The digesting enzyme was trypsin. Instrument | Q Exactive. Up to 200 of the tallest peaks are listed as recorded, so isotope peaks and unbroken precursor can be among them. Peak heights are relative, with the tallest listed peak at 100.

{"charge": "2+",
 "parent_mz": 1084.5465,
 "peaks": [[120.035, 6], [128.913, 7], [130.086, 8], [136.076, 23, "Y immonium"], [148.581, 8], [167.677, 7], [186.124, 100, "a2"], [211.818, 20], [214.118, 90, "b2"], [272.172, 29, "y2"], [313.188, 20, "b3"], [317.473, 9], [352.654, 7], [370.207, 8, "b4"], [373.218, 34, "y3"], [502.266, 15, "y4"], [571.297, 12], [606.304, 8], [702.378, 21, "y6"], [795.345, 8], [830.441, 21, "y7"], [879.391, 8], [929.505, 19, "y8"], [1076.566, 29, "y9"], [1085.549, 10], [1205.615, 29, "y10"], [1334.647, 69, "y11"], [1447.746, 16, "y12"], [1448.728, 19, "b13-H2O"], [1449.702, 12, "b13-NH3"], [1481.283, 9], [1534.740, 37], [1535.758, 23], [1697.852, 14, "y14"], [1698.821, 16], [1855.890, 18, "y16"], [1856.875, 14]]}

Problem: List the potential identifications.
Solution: NVVGTYSIEEFVQSLETPR
How sure: almost certain
Lower-ranked matches: none

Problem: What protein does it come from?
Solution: 6-phosphogluconate dehydrogenase, NADP(+)-dependent, decarboxylating (gndA, P80859), residues 50 to 68.

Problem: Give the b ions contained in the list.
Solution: b2, b3 and b4.

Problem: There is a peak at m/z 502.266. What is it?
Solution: The ion observed at m/z 502.266 is y4. It represents the last 4 residues (ETPR), charge 1+.

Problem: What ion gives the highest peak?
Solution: That peak, m/z 186.124, is a2: the first 2 residues (NV), charge 1+, minus CO.